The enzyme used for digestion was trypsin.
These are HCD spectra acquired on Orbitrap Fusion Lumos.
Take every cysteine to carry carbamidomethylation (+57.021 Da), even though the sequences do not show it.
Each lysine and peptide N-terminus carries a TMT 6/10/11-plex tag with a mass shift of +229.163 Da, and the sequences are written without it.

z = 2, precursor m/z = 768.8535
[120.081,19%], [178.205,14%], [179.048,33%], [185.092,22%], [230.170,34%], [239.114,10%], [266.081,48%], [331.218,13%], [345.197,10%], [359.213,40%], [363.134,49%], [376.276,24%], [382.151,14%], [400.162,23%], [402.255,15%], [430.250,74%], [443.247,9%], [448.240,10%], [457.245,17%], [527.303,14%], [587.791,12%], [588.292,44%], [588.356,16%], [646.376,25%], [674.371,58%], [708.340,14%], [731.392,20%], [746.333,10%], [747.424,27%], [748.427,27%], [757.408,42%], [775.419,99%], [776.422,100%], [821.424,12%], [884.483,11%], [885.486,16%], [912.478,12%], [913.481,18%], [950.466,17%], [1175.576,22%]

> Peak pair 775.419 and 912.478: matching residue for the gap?
For a gap of 137.059, the match is histidine (H), with residue mass 137.059.

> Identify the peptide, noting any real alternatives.
#1 EAPFTHFDPSC (confidence 0.99)

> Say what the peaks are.
120.081 (F immonium), 179.048 (y1), 185.092 (internal PS), 230.170 (whole tag), 239.114 (internal TH), 266.081 (y2), 331.218 (a1), 359.213 (b1), 363.134 (y3), 400.162 (internal HFD), 402.255 (a2), 430.250 (b2), 527.303 (b3), 587.791 (b8^2), 646.376 (a4), 674.371 (b4), 747.424 (a5), 757.408 (b5-H2O), 775.419 (b5), 776.422 (b5 13C), 884.483 (a6), 912.478 (b6)

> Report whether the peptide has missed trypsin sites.
Zero.

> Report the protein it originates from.
Carbonic anhydrase 3 (Ca3, P16015), residues 172 to 182.